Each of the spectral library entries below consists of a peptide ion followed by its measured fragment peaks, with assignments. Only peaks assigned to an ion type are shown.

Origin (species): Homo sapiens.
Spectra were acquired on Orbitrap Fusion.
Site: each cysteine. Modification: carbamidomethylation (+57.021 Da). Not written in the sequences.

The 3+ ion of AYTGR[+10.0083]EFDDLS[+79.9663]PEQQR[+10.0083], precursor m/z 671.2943
136.076; 70.8 "imm Y"
185.127; 16.2 "y1"
207.113; 67.1 "a2"
235.108; 9.0 "b2"
313.187; 12.1 "y2"
334.175; 19.8 "y5^2+"
368.686; 12.8 "y6-98^2+"
441.244; 17.5 "y3"
570.291; 18.3 "y4"
667.347; 38.1 "y5"
736.364; 11.8 "y6-98"
789.883; 8.7 "y13-98^2+"
840.405; 100.0 "y14-98^2+"
849.455; 16.0 "y7-98"
889.406; 10.2 "y14^2+"
921.933; 11.1 "y15-98^2+"
922.435; 16.5 "a8"
950.433; 11.0 "b8"
964.486; 12.9 "y8-98"
1065.467; 31.1 "b9"
P(correct): 0.99

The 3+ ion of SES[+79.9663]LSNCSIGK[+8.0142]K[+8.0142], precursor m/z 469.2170
133.042; 16.6 "imm C(cam)"
137.115; 76.0 "y1-18"
155.125; 29.0 "y1"
184.071; 11.3 "SN-18 internal"
189.084; 100.0 "a2"
194.135; 46.5 "GK[+8.0142] internal"
199.070; 12.3 "b2-18"
202.080; 13.7 "SN internal"
217.079; 41.4 "b2"
286.100; 33.8 "b3-98"
291.233; 10.8 "y2"
348.253; 80.4 "y3"
354.700; 13.3 "y6^2+"
399.182; 21.6 "b4-98"
446.725; 10.1 "y8-17^2+"
455.237; 35.4 "y8^2+"
461.335; 49.2 "y4"
546.289; 82.4 "y10-98^2+"
548.366; 68.1 "y5"
708.392; 36.2 "y6"
822.428; 17.1 "y7"
909.460; 36.5 "y8"
P(correct): 0.95

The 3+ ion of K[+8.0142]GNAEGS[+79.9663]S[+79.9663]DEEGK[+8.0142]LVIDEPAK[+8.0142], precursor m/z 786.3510
137.116; 100.0 "y1-18"
155.127; 30.1 "y1"
194.138; 36.2 "b2"
226.165; 13.8 "y2"
323.218; 72.5 "y3"
379.219; 12.2 "b4"
434.251; 30.1 "y4-18"
452.263; 33.5 "y4"
508.266; 19.0 "b5"
567.289; 24.1 "y5"
680.375; 40.7 "y6"
753.699; 37.8 "precursor-98^3+"
779.445; 61.7 "y7"
892.526; 43.4 "y8"
P(correct): 0.99